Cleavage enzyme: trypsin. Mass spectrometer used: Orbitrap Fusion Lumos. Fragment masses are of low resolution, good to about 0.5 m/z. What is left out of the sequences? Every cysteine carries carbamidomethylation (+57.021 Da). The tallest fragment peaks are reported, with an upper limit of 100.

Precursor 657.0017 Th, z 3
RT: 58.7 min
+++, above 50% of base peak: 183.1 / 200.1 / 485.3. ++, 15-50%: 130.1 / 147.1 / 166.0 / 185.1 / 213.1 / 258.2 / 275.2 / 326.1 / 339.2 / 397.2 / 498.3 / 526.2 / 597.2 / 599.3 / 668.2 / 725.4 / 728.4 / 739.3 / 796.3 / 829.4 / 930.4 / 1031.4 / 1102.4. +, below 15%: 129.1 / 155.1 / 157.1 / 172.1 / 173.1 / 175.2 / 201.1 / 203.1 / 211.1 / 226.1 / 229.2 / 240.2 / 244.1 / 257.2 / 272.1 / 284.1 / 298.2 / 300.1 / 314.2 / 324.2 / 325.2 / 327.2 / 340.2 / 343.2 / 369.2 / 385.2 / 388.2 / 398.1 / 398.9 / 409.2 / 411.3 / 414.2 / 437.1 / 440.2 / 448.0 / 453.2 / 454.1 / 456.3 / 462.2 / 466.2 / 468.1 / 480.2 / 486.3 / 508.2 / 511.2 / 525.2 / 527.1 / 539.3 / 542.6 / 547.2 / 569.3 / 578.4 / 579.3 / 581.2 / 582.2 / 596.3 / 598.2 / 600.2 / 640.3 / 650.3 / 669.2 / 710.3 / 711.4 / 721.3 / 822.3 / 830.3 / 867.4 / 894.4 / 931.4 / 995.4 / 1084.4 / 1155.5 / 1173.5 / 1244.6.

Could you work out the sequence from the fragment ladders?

Charge 3+ and m/z 657.0017 put the neutral mass of the precursor at 1967.983 Da.

The y series goes from the C-terminus, and its starting value is water plus a proton (19.018):
y1 147.1: +128.1 = K/Q
y2 275.2: +128.1 = K/Q
y3 388.2: +113.0 = L/I
y4 485.3: +97.1 = P
y5 599.3: +114.0 = N
y6 728.4: +129.1 = E
y7 829.4: +101.0 = T
y8 930.4: +101.0 = T
y9 1031.4: +101.0 = T
y10 1102.4: +71.0 = A
y11 1173.5: +71.1 = A
y12 1244.6: +71.1 = A
From the final y ion to the full peptide (MH+): 724.4 = an unread stretch

b series, N-terminal residue first, counted from a proton (1.007):
b2 200.1: +199.1 = a mass that would fit A + K/Q
b? 525.2: +325.1 = an unread stretch
b? 596.3: +71.1 = A
b? 725.4: +129.1 = E
b? 796.3: +70.9 = A
b? 867.4: +71.1 = A

Reading, N- to C-terminus: (199.1 Da)(325.1 Da)AEAAATTTENPL(K/Q)(K/Q) (unresolved stretches are given as masses). L stands for leucine or isoleucine, which have the same mass.

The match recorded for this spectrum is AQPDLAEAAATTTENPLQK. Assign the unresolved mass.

AQ weighs 199.096, for the gap of 199.1.
PDL weighs 325.164, for the gap of 325.1.
Whole peptide: calculated 1967.980 Da, measured 1967.983.

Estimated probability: 99%
Annotated peaks:
y1-H2O+	129.1
y1-NH3+	130.1
y1+	147.1
a2+	172.1
b2-NH3+	183.1
b2+	200.1
y2-H2O+	257.2
y2-NH3+	258.2
y2+	275.2
y3+	388.2
y4+	485.3
y4+ M+1	486.3
b5-NH3+	508.2
b5+	525.2
b6-NH3+	579.3
b6+	596.3
y5+	599.3
y5+ M+1	600.2
y6-H2O+	710.3
y6-NH3+	711.4
b7+	725.4
y6+	728.4
b8+	796.3
y7+	829.4
y7+ M+1	830.3
b9+	867.4
y8+	930.4
y8+ M+1	931.4
y9+	1031.4
y10+	1102.4
y11-H2O+	1155.5
y11+	1173.5
y12+	1244.6